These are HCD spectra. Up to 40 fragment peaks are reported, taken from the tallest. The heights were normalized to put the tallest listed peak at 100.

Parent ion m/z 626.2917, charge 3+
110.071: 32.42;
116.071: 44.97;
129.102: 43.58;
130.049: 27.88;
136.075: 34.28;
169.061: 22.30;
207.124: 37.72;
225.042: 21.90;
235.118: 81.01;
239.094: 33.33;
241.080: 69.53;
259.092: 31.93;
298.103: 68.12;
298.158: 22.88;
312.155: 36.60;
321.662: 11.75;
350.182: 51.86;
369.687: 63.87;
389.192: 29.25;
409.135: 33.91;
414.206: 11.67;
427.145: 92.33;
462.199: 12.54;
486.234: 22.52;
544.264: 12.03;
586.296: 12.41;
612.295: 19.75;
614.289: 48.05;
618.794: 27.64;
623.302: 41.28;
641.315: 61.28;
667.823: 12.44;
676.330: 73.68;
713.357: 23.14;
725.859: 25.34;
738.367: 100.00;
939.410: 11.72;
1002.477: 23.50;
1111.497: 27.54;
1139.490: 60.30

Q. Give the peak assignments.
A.
y1: 116.07
y3: 350.18
y5: 544.26
y6: 641.32
y7: 738.37
y7^2+: 369.69
y11^2+: 612.30
y12^2+: 676.33
y13^2+: 725.86
b2: 169.06
b3: 298.10
b4: 427.15
b8: 939.41
b10: 1139.49
y2-H2O: 235.12
b4-H2O: 409.14
a10: 1111.50
int. EE-H2O: 241.08
int. EE: 259.09
int. PPGH: 389.19
int. QER: 414.21
int. ERAE: 486.23
int. PPGHPH: 623.30
immonium H: 110.07

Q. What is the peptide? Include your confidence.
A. (-17.03)-QGEEVQERAEPPGHPHP
Confidence: 99%
Other contenders: -

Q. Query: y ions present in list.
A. y1, y3, y5, y6, y7, y11, y12 and y13.

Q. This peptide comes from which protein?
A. A disintegrin and metalloproteinase with thrombospondin motifs 5 (ADAMTS5, Q9UNA0), residues 47 to 63.